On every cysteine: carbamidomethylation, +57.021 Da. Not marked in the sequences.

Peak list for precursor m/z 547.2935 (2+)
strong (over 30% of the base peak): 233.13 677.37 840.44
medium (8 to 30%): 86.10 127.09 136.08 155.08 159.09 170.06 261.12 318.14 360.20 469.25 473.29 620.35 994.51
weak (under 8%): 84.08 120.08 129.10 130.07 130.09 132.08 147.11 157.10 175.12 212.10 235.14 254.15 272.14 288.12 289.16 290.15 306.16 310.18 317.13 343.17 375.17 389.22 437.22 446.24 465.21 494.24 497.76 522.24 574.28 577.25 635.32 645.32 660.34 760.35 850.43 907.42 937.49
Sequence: VGPYGFLANR (prob. 99%)
Calculated mass: 1092.5716 Da; Intensity explained: 85%; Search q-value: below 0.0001; Protein: Carboxylic ester hydrolase (SMACR_01444, A0A8S8ZVR4); Protein's organism: Sordaria macrospora; Observed mass: 1092.572 Da; Order not fixed by the main ion series: none
Fragment matches: Imm-L/I (86.10), Imm-F (120.08), int(GP-CO) (127.09), a(2) (129.10), Imm-Y (136.08), int(GP) (155.08), b(2) (157.10), y(1) (175.12), int(PY-CO) (233.13), b(3) (254.15), int(PY) (261.12), y(2)-NH3 (272.14), y(2) (289.16), int(GPY) (318.14), y(3)-NH3 (343.17), y(3) (360.20), int(GPYG) (375.17), int(GFLA) (389.22), int(FLAN) (446.24), int(PYGF) (465.21), y(8)++ (469.25), y(4) (473.29), y(9)++ (497.76), y(5) (620.35), y(6)-NH3 (660.34), y(6) (677.37), y(7) (840.44), y(8) (937.49), y(9) (994.51)

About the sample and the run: The specimen is from Sordaria macrospora. Conditions of this sample: strain: R19027 (wild type); genotype: wild type; genome: PRJNA391581; material: mycelium; time: 7 days; medium: BMM liquid medium; method: trypsin digestion, pH 8. The digest was prepared with trypsin.